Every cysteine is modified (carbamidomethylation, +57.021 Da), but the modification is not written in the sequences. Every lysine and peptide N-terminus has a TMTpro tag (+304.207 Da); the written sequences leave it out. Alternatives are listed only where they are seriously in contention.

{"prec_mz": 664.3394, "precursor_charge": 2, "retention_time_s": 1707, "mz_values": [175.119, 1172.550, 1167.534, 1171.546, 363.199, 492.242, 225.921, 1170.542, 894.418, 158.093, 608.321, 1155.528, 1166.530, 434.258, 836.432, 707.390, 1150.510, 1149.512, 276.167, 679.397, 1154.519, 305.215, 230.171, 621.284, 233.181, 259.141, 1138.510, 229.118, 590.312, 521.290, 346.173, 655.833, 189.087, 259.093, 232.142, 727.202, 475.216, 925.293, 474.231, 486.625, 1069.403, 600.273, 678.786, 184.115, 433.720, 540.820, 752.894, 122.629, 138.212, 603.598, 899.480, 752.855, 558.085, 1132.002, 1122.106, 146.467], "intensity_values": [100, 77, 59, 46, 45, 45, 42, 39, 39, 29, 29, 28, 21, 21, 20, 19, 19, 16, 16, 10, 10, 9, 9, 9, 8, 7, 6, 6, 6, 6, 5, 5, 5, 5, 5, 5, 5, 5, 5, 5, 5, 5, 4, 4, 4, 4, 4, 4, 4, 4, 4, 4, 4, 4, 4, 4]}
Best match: ESSVEESTR 0.99
Mods: only the fixed ones | Chemical formula: C47[13C]7H91N13[15N]2O23 | Calculated mass: 1326.6588 Da | Error: +4.1 ppm | Explained intensity: 48% | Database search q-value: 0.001 | Order taken from the database: none
Fragment annotation: y1 at 175.119, y2 at 276.167, y3 at 363.199, y4 at 492.242, y5 at 621.284, y8 at 894.418, b1 at 434.258, b2 at 521.290, b3 at 608.321, b4 at 707.390, b5 at 836.432, y1-NH3 at 158.093, y2-NH3 at 259.141, y3-NH3 at 346.173, y4-H2O at 474.231, y4-NH3 at 475.216, b3-H2O at 590.312, a4 at 679.397, int ST at 189.087, int VE at 229.118, int EE at 259.093, whole tag at 305.215

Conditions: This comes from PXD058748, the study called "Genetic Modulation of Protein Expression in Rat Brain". The sample comes from Rattus norvegicus. Recorded for this sample: material: whole brain. For digestion, trypsin was used. Tandem mass spectra were obtained on Orbitrap Fusion by means of HCD fragmentation.